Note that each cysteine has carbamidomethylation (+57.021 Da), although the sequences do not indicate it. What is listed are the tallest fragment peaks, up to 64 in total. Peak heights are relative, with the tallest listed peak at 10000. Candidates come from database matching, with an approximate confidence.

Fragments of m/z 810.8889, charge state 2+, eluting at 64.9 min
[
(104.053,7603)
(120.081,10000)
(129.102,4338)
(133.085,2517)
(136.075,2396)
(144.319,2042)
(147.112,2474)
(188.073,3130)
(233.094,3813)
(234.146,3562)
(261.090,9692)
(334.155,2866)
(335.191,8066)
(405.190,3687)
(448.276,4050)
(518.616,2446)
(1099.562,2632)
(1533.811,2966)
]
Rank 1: MENFNNFYILTSK
Confidence: very high, 99%
Alternatives: none found
Modified residues: none
Matched intensity: 75%
Bond coverage: 6 of 12
Protein's organism: Homo sapiens
Fragment assignments:
[
(104.053,7603) imm. M
(120.081,10000) imm. F
(129.102,4338) y1-H2O+
(133.085,2517) ?
(136.075,2396) imm. Y
(144.319,2042) ?
(147.112,2474) y1+
(188.073,3130) ?
(233.094,3813) a2+
(234.146,3562) y2+
(261.090,9692) b2+
(334.155,2866) ?
(335.191,8066) y3+
(405.190,3687) ?
(448.276,4050) y4+
(518.616,2446) ?
(1099.562,2632) y9+
(1533.811,2966) ?
]

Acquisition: Biological source: Homo sapiens. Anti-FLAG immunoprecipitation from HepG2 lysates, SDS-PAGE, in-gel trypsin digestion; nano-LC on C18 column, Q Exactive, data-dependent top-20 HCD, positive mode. The proteins underwent trypsin digestion. MS/MS on Q Exactive, fragmentation by HCD.